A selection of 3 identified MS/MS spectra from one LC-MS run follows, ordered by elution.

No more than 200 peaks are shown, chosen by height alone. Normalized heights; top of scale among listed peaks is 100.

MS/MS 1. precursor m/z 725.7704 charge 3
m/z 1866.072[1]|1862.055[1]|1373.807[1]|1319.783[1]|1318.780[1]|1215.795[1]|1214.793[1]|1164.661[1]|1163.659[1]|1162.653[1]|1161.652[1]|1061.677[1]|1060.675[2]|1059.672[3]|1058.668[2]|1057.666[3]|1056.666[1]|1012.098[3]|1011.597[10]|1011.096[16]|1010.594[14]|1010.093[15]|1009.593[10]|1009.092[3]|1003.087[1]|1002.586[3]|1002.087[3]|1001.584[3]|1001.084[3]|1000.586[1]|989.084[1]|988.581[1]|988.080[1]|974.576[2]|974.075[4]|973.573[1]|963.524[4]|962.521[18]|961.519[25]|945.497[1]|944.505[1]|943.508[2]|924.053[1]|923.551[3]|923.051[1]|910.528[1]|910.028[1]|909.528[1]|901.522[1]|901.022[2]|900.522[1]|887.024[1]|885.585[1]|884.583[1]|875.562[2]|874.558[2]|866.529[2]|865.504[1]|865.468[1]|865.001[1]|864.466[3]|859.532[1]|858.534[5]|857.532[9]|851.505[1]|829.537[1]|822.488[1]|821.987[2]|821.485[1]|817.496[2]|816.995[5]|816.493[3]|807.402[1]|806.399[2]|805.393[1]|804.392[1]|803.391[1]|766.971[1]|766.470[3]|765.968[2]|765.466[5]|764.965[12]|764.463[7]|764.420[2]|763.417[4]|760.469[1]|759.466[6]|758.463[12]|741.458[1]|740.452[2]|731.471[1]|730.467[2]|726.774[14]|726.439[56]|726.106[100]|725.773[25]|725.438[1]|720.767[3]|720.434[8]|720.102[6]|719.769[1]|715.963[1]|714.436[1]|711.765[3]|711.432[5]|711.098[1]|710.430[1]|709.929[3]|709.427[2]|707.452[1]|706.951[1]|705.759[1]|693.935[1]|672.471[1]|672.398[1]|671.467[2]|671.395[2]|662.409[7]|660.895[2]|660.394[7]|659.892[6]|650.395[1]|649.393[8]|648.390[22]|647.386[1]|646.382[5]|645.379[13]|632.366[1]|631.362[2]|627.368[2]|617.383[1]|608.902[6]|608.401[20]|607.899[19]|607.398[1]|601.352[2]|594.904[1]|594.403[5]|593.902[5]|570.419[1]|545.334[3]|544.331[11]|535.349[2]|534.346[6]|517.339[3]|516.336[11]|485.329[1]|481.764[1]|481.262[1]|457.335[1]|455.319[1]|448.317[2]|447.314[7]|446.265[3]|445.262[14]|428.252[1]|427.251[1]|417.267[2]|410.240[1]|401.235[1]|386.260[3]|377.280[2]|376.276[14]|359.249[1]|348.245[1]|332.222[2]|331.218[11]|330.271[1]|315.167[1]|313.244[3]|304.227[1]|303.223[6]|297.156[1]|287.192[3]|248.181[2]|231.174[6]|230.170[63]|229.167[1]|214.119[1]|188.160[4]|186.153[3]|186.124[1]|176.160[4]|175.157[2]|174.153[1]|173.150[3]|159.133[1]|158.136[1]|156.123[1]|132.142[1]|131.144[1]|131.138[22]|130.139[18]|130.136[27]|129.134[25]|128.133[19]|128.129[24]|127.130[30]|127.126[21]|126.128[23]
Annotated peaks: y1 +K[TMT6plex] = 376.276, y2 +A = 447.314, y3 +S = 534.346, y4 +N = 648.390, y5 +D = 763.417, y6 +T = 864.466, y7 +P = 961.519, y7++ = 481.262, y8 +K[TMT6plex] = 1318.780, y8++ = 659.892, y9++ +V = 709.427, y11++ +TL = 816.493, y13++ +NV = 923.051, b1 +[TMT6plex]-T = 331.218, b2 +N = 445.262, b3 +V = 544.331, b4 +T = 645.379, b5 +L = 758.463, b6 +V = 857.532, b7 +K[TMT6plex] = 1214.793, b7++ = 607.899, b9++ +PT = 706.951, b10++ +D = 764.463, b11++ +N = 821.485, b12++ +S = 865.001, b13++ +A = 900.522, y1-NH3 = 359.249, y4-NH3 = 631.362, y7-H2O = 943.508, b2-H2O = 427.251, b4-H2O = 627.368, b5-H2O = 740.452, a1 = 303.223, a2 = 417.267, a3 = 516.336, a4 = 617.383, a5 = 730.467, a6 = 829.537, parent-H2O+++ = 719.769, parent-NH3+++ = 720.102, parent+++ = 725.773, NV-CO internal = 186.124, NV internal = 214.119, NVT-H2O internal = 297.156, NVT internal = 315.167, NVTL internal = 428.252, K[TMT6plex]P internal = 455.319, VK[TMT6plex] internal = 457.335, LVK[TMT6plex] internal = 570.419, K[TMT6plex]PTD internal = 671.395, TLVK[TMT6plex] internal = 671.467, intact tag = 230.170, reporter ion = 126.128, reporter ion = 127.126, reporter ion = 127.130, reporter ion = 128.129, reporter ion = 128.133, reporter ion = 129.134, reporter ion = 130.136, reporter ion = 130.139, reporter ion = 131.138, reporter ion = 131.144, reporter ion isotope = 132.142, intact tag isotope = 231.174, a1 isotope = 304.227, b1 isotope = 332.222, y1 isotope = 377.280, b2 isotope = 446.265, y2 isotope = 448.317, y7++ isotope = 481.764, a3 isotope = 517.339, y3 isotope = 535.349, b3 isotope = 545.334, b7++ isotope = 608.401, b7++ 2nd isotope = 608.902, y4-NH3 isotope = 632.366, b4 isotope = 646.382, b4 2nd isotope = 647.386, y4 isotope = 649.393, y4 2nd isotope = 650.395, y8++ isotope = 660.394, y8++ 2nd isotope = 660.895, K[TMT6plex]PTD internal isotope = 672.398, TLVK[TMT6plex] internal isotope = 672.471, b9++ isotope = 707.452, y9++ isotope = 709.929, y9++ 2nd isotope = 710.430, parent-NH3+++ isotope = 720.434, parent-NH3+++ 2nd isotope = 720.767, a5 isotope = 731.471, b5-H2O isotope = 741.458, b5 isotope = 759.466, b5 2nd isotope = 760.469, y5 isotope = 764.420, b10++ isotope = 764.965, b10++ 2nd isotope = 765.466, b10++ 3rd isotope = 765.968, y11++ isotope = 816.995, y11++ 2nd isotope = 817.496, b11++ isotope = 821.987, b11++ 2nd isotope = 822.488, b6 isotope = 858.534, b6 2nd isotope = 859.532, y6 isotope = 865.468, b12++ isotope = 865.504, y7-H2O isotope = 944.505, y7 isotope = 962.521, y7 2nd isotope = 963.524, b7 isotope = 1215.795, y8 isotope = 1319.783
Possible identities:
* [TMT6plex]-TNVTLVK[TMT6plex]PTDNSAK[TMT6plex]	secure, 99%
Precursor error: +0.7 ppm | Share of listed intensity explained: 65% | Order not shown by the fragments: none

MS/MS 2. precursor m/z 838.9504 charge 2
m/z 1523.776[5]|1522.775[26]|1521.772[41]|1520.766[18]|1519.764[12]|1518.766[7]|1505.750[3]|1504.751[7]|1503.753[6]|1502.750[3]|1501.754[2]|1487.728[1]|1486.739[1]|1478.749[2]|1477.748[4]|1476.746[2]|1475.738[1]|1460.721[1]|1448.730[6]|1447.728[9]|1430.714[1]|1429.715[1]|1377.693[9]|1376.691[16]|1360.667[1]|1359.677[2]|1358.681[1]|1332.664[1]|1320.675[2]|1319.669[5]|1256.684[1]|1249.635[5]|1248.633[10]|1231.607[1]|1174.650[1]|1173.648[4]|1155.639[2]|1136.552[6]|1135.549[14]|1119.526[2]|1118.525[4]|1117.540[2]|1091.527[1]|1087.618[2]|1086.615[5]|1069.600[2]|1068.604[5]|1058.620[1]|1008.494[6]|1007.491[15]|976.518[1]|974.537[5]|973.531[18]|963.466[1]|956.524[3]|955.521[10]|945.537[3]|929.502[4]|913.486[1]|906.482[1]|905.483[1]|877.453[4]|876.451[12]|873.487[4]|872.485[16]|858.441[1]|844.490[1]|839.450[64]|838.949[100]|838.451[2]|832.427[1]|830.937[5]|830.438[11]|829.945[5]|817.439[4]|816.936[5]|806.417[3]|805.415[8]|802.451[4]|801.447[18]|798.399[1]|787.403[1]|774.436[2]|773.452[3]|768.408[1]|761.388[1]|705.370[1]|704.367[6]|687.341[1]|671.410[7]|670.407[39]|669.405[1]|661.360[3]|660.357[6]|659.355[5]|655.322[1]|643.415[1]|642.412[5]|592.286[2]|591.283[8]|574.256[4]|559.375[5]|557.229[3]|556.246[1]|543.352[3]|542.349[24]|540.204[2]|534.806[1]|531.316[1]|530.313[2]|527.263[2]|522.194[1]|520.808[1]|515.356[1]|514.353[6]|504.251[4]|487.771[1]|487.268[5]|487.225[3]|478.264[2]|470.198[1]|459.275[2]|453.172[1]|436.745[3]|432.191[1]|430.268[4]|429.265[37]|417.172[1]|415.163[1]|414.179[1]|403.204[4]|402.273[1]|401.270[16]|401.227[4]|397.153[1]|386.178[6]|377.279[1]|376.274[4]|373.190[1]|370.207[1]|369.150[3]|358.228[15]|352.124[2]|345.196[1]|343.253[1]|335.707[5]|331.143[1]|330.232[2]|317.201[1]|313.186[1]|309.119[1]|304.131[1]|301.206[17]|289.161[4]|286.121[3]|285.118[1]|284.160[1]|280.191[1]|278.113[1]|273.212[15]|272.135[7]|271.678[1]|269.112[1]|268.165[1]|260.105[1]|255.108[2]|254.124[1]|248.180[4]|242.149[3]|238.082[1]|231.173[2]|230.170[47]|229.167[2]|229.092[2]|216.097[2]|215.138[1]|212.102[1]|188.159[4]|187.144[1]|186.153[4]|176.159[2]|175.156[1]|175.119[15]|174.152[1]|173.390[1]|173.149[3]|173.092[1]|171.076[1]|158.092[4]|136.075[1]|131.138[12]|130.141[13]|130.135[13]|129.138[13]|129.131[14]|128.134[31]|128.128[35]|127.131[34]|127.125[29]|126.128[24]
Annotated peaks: y1 +R = 175.119, y2 +N = 289.161, y3 +N = 403.204, y4 +T = 504.251, y5 +S = 591.283, y6 +I = 704.367, y7 +T = 805.415, y8 +A = 876.451, y9 +M = 1007.491, y10 +Q = 1135.549, y11 +L = 1248.633, y12 +A = 1319.669, y13 +G = 1376.691, b1 +[TMT6plex]-A = 301.206, b2 +G = 358.228, b3 +A = 429.265, b4 +L = 542.349, b5 +Q = 670.407, b6 +M = 801.447, b7 +A = 872.485, b8 +T = 973.531, b9 +I = 1086.615, b10 +S = 1173.648, y1-NH3 = 158.092, y2-NH3 = 272.135, y3-NH3 = 386.178, y4-NH3 = 487.225, y5-NH3 = 574.256, y6-NH3 = 687.341, y7-H2O = 787.403, y8-H2O = 858.441, y10-H2O = 1117.540, y10-NH3 = 1118.525, y11-NH3 = 1231.607, y13-H2O = 1358.681, y13-NH3 = 1359.677, b8-H2O = 955.521, b9-H2O = 1068.604, b10-H2O = 1155.639, b11-H2O = 1256.684, a1 = 273.212, a2 = 330.232, a3 = 401.270, a4 = 514.353, a5 = 642.412, a6 = 773.452, a7 = 844.490, a8 = 945.537, a9 = 1058.620, parent-H2O++ = 829.945, parent-NH3++ = 830.438, parent++ = 838.949, AT internal = 173.092, TI-CO internal = 187.144, TI internal = 215.138, TN internal = 216.097, NN internal = 229.092, LQ internal = 242.149, QM internal = 260.105, MAT-H2O internal = 286.121, MAT internal = 304.131, ALQ internal = 313.186, QMA internal = 331.143, GALQ internal = 370.207, LQM internal = 373.190, STNN internal = 417.172, QMAT internal = 432.191, intact tag = 230.170, reporter ion = 126.128, reporter ion = 127.125, reporter ion = 127.131, reporter ion = 128.128, reporter ion = 128.134, reporter ion = 129.131, reporter ion = 129.138, reporter ion = 130.135, reporter ion = 130.141, reporter ion = 131.138, intact tag isotope = 231.173, a3 isotope = 402.273, b3 isotope = 430.268, a4 isotope = 515.356, b4 isotope = 543.352, y5 isotope = 592.286, a5 isotope = 643.415, b5 isotope = 671.410, y6 isotope = 705.370, b6 isotope = 802.451, y7 isotope = 806.417, parent-NH3++ isotope = 830.937, parent++ isotope = 839.450, b7 isotope = 873.487, y8 isotope = 877.453, b8-H2O isotope = 956.524, b8 isotope = 974.537, y9 isotope = 1008.494, b9-H2O isotope = 1069.600, b9 isotope = 1087.618, y10-NH3 isotope = 1119.526, y10 isotope = 1136.552, b10 isotope = 1174.650, y11 isotope = 1249.635, y12 isotope = 1320.675, y13 isotope = 1377.693
Possible identities:
* [TMT6plex]-AGALQMATISTNNR	secure, 99%
Precursor error: -1.0 ppm | Share of listed intensity explained: 76% | Source protein: Alanine--glyoxylate aminotransferase 2-like (CG8745, Q9VU95) | Position in protein: 80-93 | Order not shown by the fragments: none

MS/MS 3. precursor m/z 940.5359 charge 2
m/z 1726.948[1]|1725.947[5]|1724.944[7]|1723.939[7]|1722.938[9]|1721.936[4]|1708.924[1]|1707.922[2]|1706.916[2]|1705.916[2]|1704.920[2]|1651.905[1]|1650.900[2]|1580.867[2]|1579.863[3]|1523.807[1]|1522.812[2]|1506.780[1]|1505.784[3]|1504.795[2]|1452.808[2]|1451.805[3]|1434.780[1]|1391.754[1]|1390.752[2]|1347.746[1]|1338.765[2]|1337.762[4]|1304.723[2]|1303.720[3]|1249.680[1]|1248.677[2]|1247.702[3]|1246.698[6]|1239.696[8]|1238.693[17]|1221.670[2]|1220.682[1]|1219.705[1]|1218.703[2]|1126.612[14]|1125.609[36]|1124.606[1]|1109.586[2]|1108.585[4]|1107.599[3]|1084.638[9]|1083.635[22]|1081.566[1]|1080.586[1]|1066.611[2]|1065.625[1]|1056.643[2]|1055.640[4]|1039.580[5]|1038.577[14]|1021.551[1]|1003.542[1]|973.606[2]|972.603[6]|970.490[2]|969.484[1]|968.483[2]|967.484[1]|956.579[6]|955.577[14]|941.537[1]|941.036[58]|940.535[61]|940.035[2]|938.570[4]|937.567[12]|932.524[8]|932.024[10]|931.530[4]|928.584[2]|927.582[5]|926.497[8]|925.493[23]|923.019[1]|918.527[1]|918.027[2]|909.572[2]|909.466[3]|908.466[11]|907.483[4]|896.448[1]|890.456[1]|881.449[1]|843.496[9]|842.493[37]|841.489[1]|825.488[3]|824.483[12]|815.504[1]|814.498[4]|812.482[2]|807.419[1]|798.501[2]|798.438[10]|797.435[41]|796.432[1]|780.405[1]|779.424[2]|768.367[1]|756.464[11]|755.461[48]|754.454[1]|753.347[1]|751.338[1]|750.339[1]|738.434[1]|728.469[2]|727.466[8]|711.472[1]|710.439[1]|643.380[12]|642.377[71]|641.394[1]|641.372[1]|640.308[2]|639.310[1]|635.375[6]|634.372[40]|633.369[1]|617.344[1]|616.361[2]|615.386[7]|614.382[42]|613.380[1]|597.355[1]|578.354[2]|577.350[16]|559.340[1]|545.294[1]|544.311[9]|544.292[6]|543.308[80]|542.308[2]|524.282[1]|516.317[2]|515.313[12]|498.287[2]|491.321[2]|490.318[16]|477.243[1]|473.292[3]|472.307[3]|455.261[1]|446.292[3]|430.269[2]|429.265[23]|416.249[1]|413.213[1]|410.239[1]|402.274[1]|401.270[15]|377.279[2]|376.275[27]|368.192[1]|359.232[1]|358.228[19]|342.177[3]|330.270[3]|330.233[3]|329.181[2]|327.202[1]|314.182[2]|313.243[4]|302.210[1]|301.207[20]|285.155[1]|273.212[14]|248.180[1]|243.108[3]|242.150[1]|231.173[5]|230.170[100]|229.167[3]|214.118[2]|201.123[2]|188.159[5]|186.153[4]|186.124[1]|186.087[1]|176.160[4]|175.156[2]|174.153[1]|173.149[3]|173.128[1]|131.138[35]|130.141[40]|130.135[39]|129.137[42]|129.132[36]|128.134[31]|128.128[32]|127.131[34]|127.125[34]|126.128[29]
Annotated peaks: y1 +K[TMT6plex] = 376.275, y2 +N = 490.318, y3 +S = 577.350, y4 +G = 634.372, y5 +Y = 797.435, y6 +Q = 925.493, y7 +L = 1038.577, y8 +S = 1125.609, y9 +I = 1238.693, y10 +V = 1337.762, y11 +N = 1451.805, y13 +GA = 1579.863, b1 +[TMT6plex]-A = 301.207, b2 +G = 358.228, b3 +A = 429.265, b4 +N = 543.308, b5 +V = 642.377, b6 +I = 755.461, b7 +S = 842.493, b8 +L = 955.577, b9 +Q = 1083.635, b10 +Y = 1246.698, b11 +G = 1303.720, b12 +S = 1390.752, b13 +N = 1504.795, y2-H2O = 472.307, y2-NH3 = 473.292, y3-H2O = 559.340, y4-H2O = 616.361, y4-NH3 = 617.344, y5-H2O = 779.424, y5-NH3 = 780.405, y6-H2O = 907.483, y6-NH3 = 908.466, y7-NH3 = 1021.551, y8-H2O = 1107.599, y8-NH3 = 1108.585, y9-H2O = 1220.682, y9-NH3 = 1221.670, y11-NH3 = 1434.780, b6-NH3 = 738.434, b7-H2O = 824.483, b8-H2O = 937.567, b9-H2O = 1065.625, b9-NH3 = 1066.611, a1 = 273.212, a2 = 330.233, a3 = 401.270, a4 = 515.313, a5 = 614.382, a6 = 727.466, a7 = 814.498, a8 = 927.582, a9 = 1055.640, a10 = 1218.703, parent-H2O++ = 931.530, parent-NH3++ = 932.024, parent++ = 940.535, IS-CO internal = 173.128, AN internal = 186.087, NV-CO internal = 186.124, IS internal = 201.123, NV internal = 214.118, LQ internal = 242.150, GAN internal = 243.108, ANV internal = 285.155, NVI internal = 327.202, SLQ internal = 329.181, GANV internal = 342.177, intact tag = 230.170, reporter ion = 126.128, reporter ion = 127.125, reporter ion = 127.131, reporter ion = 128.128, reporter ion = 128.134, reporter ion = 129.132, reporter ion = 129.137, reporter ion = 130.135, reporter ion = 130.141, reporter ion = 131.138, intact tag isotope = 231.173, b1 isotope = 302.210, b2 isotope = 359.232, y1 isotope = 377.279, a3 isotope = 402.274, b3 isotope = 430.269, y2 isotope = 491.321, a4 isotope = 516.317, b4 isotope = 544.311, y3 isotope = 578.354, a5 isotope = 615.386, y4 isotope = 635.375, b5 isotope = 643.380, a6 isotope = 728.469, b6 isotope = 756.464, y5 isotope = 798.438, a7 isotope = 815.504, b7-H2O isotope = 825.488, b7 isotope = 843.496, y6-NH3 isotope = 909.466, y6 isotope = 926.497, a8 isotope = 928.584, parent-NH3++ isotope = 932.524, b8-H2O isotope = 938.570, parent++ isotope = 941.036, parent++ 2nd isotope = 941.537, b8 isotope = 956.579, y7 isotope = 1039.580, a9 isotope = 1056.643, b9 isotope = 1084.638, y8-NH3 isotope = 1109.586, y8 isotope = 1126.612, a10 isotope = 1219.705, y9 isotope = 1239.696, b10 isotope = 1247.702, b11 isotope = 1304.723, y10 isotope = 1338.765, b12 isotope = 1391.754, y11 isotope = 1452.808, y13 isotope = 1580.867
Possible identities:
* [TMT6plex]-AGANVISLQYGSNK[TMT6plex]	secure, 99%
Precursor error: +0.2 ppm | Share of listed intensity explained: 91% | Source protein: Transgelin (Chd64, Q9VZI1) | Position in protein: 160-173 | Order not shown by the fragments: none

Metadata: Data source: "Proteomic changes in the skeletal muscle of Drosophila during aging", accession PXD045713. The specimen is from Drosophila melanogaster. Recorded for this sample: run type: fraction series; strain: w1118; material: thorax (skeletal muscle), male; mixed conditions: age 1 week and 8 weeks; fraction: 1. Proteins were digested with trypsin. Fragmentation was carried out by HCD, with Orbitrap Fusion as the instrument.